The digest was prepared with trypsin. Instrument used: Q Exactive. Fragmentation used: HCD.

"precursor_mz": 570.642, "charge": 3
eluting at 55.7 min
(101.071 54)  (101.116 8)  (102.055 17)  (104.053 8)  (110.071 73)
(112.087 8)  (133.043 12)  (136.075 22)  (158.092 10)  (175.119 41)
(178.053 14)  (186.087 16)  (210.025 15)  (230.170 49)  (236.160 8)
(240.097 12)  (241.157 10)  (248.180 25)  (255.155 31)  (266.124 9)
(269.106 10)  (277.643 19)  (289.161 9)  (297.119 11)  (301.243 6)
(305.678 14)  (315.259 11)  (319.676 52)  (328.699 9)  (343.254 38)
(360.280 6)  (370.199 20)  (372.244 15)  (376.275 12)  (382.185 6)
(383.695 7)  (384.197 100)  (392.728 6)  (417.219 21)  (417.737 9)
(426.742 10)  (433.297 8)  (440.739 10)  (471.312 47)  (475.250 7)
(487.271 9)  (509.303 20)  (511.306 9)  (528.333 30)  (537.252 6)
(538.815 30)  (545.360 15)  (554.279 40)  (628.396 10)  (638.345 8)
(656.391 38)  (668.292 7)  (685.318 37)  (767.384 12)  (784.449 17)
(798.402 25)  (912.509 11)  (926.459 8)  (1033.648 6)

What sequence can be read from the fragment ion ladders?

With a charge of 3+, the precursor at m/z 570.642 amounts to 1708.904 Da as a neutral molecule.

y series | from C-terminus | start H2O + H+ (19.018):
y1 175.119: +156.101 = R
y2 289.161: +114.042 = N
y3 417.219: +128.058 = Q
y4 554.279: +137.060 = H
y5 685.318: +131.039 = M
y6 798.402: +113.084 = L/I
y7 926.459: +128.057 = Q
From the last y ion to the intact peptide (MH+): 783.45 = a gap (residues unknown)

b ladder, read from the N-terminal end, beginning with a proton (1.007):
b1 343.254: +342.247 = L/I with the terminal +229.16
b2 471.312: +128.058 = Q
b3 528.333: +57.021 = G
b4 656.391: +128.058 = Q
b5 784.449: +128.058 = Q
b6 912.509: +128.060 = Q

The assignment is (+229.16)-LQGQQQLMHQNR, and calculation gives its mass as 1708.899 Da. The mass differences alone cannot distinguish L from I.

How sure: 99%
Assigned peaks:
- immonium H, 110.07
- immonium Q, 101.07
- tag ion, 230.17
- b2, 471.31
- y1, 175.12
- y4, 554.28
- b4, 656.39
- b1, 343.25
- y5, 685.32
- b3, 528.33
- y6, 798.40
- y3, 417.22
- y4²⁺, 277.64
- b5, 784.45
- int. QG, 186.09
- a1, 315.26
- b6, 912.51
- y1-NH3, 158.09
- a4, 628.40
- int. MH, 269.11
- int. HQ, 266.12
- y2, 289.16
- b3-NH3, 511.31
- immonium R-NH3, 112.09
- b9-H2O²⁺, 638.35
- y7, 926.46
- immonium M, 104.05
- y5-NH3, 668.29
- y4-NH3, 537.25